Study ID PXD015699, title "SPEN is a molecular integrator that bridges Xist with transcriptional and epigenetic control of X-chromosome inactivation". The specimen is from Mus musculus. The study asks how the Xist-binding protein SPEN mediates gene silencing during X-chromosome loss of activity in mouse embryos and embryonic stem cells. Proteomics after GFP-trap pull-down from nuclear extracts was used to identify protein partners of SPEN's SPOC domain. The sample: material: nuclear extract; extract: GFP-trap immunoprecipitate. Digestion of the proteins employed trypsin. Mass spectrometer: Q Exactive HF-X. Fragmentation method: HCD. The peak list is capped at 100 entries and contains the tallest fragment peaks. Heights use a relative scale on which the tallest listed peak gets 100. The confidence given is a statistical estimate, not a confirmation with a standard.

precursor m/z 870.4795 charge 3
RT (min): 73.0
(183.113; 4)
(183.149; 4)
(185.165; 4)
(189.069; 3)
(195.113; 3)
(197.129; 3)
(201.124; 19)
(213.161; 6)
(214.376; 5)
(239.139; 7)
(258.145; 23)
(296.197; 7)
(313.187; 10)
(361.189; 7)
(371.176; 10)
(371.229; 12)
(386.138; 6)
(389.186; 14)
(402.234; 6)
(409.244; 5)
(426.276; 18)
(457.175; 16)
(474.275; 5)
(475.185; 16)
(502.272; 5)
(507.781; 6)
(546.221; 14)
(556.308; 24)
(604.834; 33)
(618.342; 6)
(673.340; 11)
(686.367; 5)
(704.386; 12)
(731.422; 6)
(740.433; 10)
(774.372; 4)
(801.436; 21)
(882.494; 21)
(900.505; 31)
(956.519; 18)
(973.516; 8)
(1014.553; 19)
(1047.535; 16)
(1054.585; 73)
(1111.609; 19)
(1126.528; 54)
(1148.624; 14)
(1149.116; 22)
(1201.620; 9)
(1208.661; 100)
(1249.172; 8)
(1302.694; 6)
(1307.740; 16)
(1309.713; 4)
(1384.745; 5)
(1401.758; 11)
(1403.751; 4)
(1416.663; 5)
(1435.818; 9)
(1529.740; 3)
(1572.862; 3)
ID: ISLGMPVGPNAHKVPPPWLIAMQR (0.99)
Modified residues: none; Molecular formula: C120H193N33O28S2; Calculated mass: 2608.4134 Da; Intensity explained: 58%; Cleavages seen: 13 of 23; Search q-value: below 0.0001; Protein: Splicing factor 3B subunit 2 (Sf3b2, Q3UJB0); Taxon: Mus musculus; Measured neutral mass: 2608.417 Da
Identified fragments:
- 183.113: b2-H2O
- 189.069: internal GM
- 195.113: internal PP
- 197.129: internal PV
- 201.124: b2
- 258.145: internal SLG
- 296.197: b3-H2O
- 371.229: b4
- 389.186: internal SLGM
- 474.275: a5
- 502.272: b5
- 507.781: y8++
- 556.308: y9++
- 604.834: y10++
- 618.342: y5
- 731.422: y6
- 956.519: y17++
- 1014.553: y8
- 1054.585: y19++
- 1111.609: y9
- 1148.624: y21++
- 1149.116: y21++ M+1
- 1208.661: y10
- 1302.694: b13
- 1307.740: y11
- 1384.745: b14-NH3
- 1401.758: b14
- 1435.818: y12
- 1572.862: y13